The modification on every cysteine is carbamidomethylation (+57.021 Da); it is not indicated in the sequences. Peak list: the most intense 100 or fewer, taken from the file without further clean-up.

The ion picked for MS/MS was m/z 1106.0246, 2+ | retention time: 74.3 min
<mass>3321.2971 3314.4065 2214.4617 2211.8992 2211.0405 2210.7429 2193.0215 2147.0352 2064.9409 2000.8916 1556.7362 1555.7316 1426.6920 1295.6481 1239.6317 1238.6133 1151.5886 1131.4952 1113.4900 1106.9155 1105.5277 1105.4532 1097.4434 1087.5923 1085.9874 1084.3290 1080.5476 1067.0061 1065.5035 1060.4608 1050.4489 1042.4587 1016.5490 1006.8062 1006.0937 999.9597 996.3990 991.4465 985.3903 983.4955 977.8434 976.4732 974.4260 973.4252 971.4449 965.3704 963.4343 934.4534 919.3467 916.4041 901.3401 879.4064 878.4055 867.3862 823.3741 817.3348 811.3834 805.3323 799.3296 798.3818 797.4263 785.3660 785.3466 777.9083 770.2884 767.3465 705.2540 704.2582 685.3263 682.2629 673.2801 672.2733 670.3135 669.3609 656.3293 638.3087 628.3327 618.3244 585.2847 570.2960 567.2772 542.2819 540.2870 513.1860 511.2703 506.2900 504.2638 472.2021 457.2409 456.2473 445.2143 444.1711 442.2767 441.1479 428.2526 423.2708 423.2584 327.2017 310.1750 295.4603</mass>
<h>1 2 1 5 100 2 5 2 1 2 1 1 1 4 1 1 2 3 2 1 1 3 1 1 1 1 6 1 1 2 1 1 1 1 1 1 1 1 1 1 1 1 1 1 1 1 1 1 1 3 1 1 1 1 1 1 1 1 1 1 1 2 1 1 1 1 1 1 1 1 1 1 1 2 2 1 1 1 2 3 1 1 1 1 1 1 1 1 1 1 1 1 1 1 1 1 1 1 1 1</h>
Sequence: IVGGEEAEMGSAPWQVM(ox)LYK - confident, 99%
PTMs: oxidation on M17 | Molecular formula: C98H151N23O31S2 | Theoretical neutral mass: 2210.0388 Da | Precursor error: -1.9 ppm | Share of listed intensity explained: 78% | Bonds covered: 18 of 19 | Measured neutral mass: 2210.035 Da
Explained peaks: y2 = 310.1750, y3 = 423.2584, y4 = 570.2960, y5 = 669.3609, y6 = 797.4263, y7 = 983.4955, y8 = 1080.5476, y9 = 1151.5886, y10 = 1238.6133, y11 = 1295.6481, y12 = 1426.6920, y13 = 1555.7316, y15²⁺ = 878.4055, y17²⁺ = 971.4449, y18²⁺ = 999.9597, b4 = 327.2017, b5 = 456.2473, b6 = 585.2847, b7 = 656.3293, b8 = 785.3660, b9 = 916.4041, b10 = 973.4252, b11 = 1060.4608, b12 = 1131.4952, b19 = 2064.9409, y8-CH4SO = 1016.5490, y9-CH4SO = 1087.5923, y18-NH3²⁺ = 991.4465, b6-H2O = 567.2772, b7-H2O = 638.3087, b8-H2O = 767.3465, b11-H2O = 1042.4587, b12-H2O = 1113.4900, a5 = 428.2526, a7 = 628.3327, prec = 2211.0405, b10 iso1 = 974.4260, y13 iso1 = 1556.7362

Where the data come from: The proteins were cleaved with trypsin. Acquired on timsTOF Pro.